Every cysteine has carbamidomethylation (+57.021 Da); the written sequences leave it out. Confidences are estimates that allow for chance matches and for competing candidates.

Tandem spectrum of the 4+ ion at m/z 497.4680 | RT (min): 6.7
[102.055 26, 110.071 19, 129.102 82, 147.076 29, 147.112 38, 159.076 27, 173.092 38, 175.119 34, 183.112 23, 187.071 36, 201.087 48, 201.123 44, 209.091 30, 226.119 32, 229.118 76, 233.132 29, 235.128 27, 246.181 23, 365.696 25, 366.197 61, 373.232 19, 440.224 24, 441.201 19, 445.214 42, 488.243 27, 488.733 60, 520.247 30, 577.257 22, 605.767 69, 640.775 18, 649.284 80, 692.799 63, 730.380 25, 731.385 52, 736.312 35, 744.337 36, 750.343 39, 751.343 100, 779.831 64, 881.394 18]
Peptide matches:
* LDAESSSSGSNAHSHSSGGGR | 99%
PTMs: none; Error: +0.3 ppm; Share of listed intensity explained: 41%; Protein: Transmembrane adaptor Erv26 (AXG93_115s1450, A0A176W7T0); Protein positions: 170-190; Taxon: Marchantia polymorpha; Neutral mass: 1985.843 Da; Stretches of unproven order: L1-D2, A3-E4, S10-A12, S14-H15, S16-G20
Peak assignments: imm. E at 102.055 | imm. H at 110.071 | y(1) at 175.119 | a(2) at 201.123 | b(2) at 229.118 | y(9)++ at 441.201 | y(6) at 520.247 | y(12)++ at 577.257 | y(13)++ at 605.767 | y(14)-NH3++ at 640.775 | y(14)++ at 649.284 | y(15)++ at 692.799 | y(16)++ at 736.312 | y(8) at 744.337 | y(17)++ at 779.831 | y(9) at 881.394

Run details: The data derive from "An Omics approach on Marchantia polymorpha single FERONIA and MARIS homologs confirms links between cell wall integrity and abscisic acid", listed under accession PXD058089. The sample was obtained from Marchantia polymorpha. Experimental condition: run type: fraction series; material: thallus with rhizoids; pooled conditions: Tak-1, Tak-2, Mpfer-1, Mpmri-1; extract: strong cation exchange fractionation; fraction: SCX fraction 8. The protease here was trypsin. Tandem mass spectra were obtained on Q Exactive Plus by means of HCD fragmentation.